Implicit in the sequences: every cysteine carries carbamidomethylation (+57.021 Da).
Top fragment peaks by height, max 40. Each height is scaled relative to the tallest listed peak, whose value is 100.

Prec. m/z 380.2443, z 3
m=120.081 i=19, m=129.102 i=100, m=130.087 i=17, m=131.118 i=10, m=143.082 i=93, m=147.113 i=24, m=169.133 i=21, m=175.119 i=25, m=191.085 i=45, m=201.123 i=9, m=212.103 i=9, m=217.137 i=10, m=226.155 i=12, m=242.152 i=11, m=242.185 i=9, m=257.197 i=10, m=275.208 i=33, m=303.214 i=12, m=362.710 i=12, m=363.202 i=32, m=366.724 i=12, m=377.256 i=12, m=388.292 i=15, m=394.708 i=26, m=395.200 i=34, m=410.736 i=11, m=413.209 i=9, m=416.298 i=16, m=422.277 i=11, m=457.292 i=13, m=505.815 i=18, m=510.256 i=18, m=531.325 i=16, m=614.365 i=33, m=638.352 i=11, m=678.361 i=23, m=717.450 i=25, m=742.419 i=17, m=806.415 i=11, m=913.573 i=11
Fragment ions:
  147.113 y1 +K
  275.208 y2 +K
  388.292 y3 +I
  717.450 y6 +TDL
  913.573 y8 +PV
  457.292 y8^2
  505.815 y9^2 +P
  226.155 b2 +KP
  422.277 b4 +PV
  638.352 b6 +TD
  129.102 y1-18
  130.087 y1-17
  257.197 y2-18
  510.256 internal PPVTD
Proposed sequence: KPPVTDLIKK
Estimated confidence: 99%
Close rivals: -
Mass error: -0.9 ppm
Protein's organism: Helicobacter cinaedi
Precursor neutral mass: 1137.711 Da
Order taken from the database: P3-V4, T5-D6
Looks chimeric with: SMIQM(+15.99)DIKR, 3+, precursor 379.86. Ions: y1 175.119, y2 303.214, y3 416.298, y4 531.325, y5 678.361, y6 806.415

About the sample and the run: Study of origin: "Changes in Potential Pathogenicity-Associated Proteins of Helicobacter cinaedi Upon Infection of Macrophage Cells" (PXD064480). The sample originates from Helicobacter cinaedi CCUG 18818 = ATCC BAA-847. The sample: strain: ATCC BAA-847. Digestion protease: trypsin. Instrument for these spectra: Q Exactive HF.